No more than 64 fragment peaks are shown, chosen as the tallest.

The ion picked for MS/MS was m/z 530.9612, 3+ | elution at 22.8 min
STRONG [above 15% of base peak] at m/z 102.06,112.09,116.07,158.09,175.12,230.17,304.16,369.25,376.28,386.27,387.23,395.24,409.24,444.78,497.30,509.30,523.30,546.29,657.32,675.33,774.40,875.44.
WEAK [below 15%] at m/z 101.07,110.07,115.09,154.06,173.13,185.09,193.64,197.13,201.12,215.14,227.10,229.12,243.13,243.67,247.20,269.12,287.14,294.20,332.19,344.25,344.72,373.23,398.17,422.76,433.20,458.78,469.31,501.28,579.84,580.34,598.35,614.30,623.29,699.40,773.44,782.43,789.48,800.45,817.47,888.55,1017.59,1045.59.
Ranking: {"[TMT6plex]-RQTTTVELEER": "99%"}
Mods: a TMT 6/10/11-plex tag on the N-terminus
Monoisotopic mass: 1589.8576 Da
Error: +2.6 ppm
Explained intensity: 68%
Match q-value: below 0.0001
From protein: Myomesin-3 (Myom3, A2ABU4)
Interpreted peaks:
ion	m/z
y1	175.12
y2	304.16
y3	433.20
y4	546.29
y5	675.33
y6	774.40
y7	875.44
b1	386.27
b1(2+)	193.64
b5	817.47
b5(2+)	409.24
b6(2+)	458.78
b7	1045.59
b7(2+)	523.30
b8(2+)	579.84
y1-NH3	158.09
y2-NH3	287.14
y5-H2O	657.32
b2-NH3	497.30
b3-NH3	598.35
b4-NH3	699.40
b5-NH3	800.45
a5	789.48
a7	1017.59
internal TV-CO	173.13
internal TV	201.12
internal EL-CO	215.14
internal VE	229.12
internal EL	243.13
immonium Q	101.07
immonium E	102.06
immonium R-NH3	112.09
cleaved tag	230.17

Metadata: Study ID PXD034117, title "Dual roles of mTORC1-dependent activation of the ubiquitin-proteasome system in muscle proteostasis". The sample under study is from Mus musculus. Proteins were cut into peptides with trypsin. Spectra were acquired on Q Exactive HF.